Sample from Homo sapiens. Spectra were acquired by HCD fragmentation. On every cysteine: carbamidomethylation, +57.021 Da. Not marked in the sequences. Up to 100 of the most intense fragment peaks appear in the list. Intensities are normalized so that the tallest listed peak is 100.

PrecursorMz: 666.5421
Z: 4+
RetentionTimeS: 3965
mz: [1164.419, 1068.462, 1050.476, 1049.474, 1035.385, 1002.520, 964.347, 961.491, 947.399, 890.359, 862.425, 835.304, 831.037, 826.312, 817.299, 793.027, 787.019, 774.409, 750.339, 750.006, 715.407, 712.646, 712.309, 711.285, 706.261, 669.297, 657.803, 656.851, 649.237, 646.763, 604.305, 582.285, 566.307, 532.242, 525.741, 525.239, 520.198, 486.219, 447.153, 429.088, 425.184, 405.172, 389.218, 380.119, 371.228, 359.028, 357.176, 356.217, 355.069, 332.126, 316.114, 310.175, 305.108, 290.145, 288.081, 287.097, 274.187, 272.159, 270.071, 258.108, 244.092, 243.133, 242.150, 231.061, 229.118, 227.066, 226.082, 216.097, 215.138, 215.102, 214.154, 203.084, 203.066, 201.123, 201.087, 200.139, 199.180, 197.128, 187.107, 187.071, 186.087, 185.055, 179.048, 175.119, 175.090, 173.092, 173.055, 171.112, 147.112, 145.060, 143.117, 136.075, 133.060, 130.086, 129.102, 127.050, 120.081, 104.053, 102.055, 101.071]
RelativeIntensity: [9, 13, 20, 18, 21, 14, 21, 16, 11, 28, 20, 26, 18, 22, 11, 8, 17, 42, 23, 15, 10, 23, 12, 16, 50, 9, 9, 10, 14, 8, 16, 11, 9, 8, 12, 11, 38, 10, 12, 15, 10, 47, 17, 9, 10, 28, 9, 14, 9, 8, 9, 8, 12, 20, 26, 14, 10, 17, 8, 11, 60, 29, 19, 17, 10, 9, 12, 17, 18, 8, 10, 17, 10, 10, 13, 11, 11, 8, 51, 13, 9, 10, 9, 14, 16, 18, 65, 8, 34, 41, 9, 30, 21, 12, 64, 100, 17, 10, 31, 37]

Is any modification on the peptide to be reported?
No reportable modification.

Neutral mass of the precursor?
Neutral mass = 4 × (m/z − 1.00728) = 2662.139 Da.

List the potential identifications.
GDDQLELIKDDEKEAEEGEDDRD
Probability: 0.99

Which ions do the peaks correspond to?
101.071 imm Q, 102.055 imm E, 145.060 a_2, 173.055 b_2, 270.071 b_3-H2O, 288.081 b_3, 290.145 y_2, 316.114 internal EEG, 356.217 internal LEL, 357.176 internal DQL, 405.172 y_3, 486.219 internal DQLE, 520.198 y_4, 646.763 y_11++, 649.237 y_5, 669.297 y_17+++, 706.261 y_6, 711.285 y_12++, 712.309 y_18+++, 712.646 y_18+++ isotope, 750.006 y_19+++, 750.339 y_19+++ isotope, 817.299 y_7-H2O, 826.312 y_14++, 831.037 y_21+++, 835.304 y_7, 890.359 y_15++, 964.347 y_8, 1035.385 y_9, 1164.419 y_10

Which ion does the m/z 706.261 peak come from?
The annotation at m/z 706.261 is y_6, which stands for the last 6 residues (GEDDRD), charge 1+.

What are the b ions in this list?
b2 and b3.